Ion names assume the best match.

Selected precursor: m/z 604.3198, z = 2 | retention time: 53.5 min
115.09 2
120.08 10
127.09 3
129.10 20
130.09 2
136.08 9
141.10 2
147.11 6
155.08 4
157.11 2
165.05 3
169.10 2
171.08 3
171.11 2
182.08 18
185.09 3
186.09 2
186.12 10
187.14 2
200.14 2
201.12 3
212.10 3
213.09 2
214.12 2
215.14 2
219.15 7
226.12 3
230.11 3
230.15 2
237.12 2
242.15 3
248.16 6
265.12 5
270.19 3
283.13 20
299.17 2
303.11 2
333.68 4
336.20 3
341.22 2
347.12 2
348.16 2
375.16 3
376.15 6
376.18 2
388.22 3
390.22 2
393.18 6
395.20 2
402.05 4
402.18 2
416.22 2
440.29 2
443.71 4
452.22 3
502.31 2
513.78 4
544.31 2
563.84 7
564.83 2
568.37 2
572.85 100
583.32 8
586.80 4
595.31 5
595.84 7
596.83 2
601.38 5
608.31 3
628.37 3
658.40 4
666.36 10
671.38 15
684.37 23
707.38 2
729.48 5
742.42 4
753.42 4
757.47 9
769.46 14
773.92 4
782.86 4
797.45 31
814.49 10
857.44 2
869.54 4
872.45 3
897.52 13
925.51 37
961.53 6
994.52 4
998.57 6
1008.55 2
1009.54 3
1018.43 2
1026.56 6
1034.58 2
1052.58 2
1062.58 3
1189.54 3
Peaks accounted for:
m/z 925.51: b8
m/z 797.45: b7
m/z 684.37: b6
m/z 283.13: y2
m/z 182.08: y1
m/z 769.46: a7
m/z 897.52: a8
m/z 666.36: b6-18
m/z 136.08: Y immonium
m/z 583.32: b5
m/z 1026.56: b9
m/z 393.18: y3-18
m/z 265.12: y2-18
m/z 595.31: prec-18(2+)
m/z 513.78: b9(2+)
m/z 333.68: b6-18(2+)
m/z 270.19: b2
m/z 1009.54: b9-18 13C
m/z 390.22: b7-18(2+)
m/z 1008.55: b9-18
First choice: RLPSETIQTY (prob. 99%)
Mods: none
Formula: C53H86N14O18
Precursor mass error: +0.5 ppm
Intensity explained: 36%
Cleavages seen: 6 of 9
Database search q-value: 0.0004
From protein: Lysine-rich coiled-coil protein 1 (KRCC1, Q9NPI7)
Position in protein: 62-71

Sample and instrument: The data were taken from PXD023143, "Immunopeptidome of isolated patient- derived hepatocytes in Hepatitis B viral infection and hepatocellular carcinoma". The material is from Homo sapiens. The sample: extract: HLA-I bound peptides (immunoprecipitation). The experiment did not involve protease digestion of the sample. Measured on Orbitrap Fusion Lumos (HCD).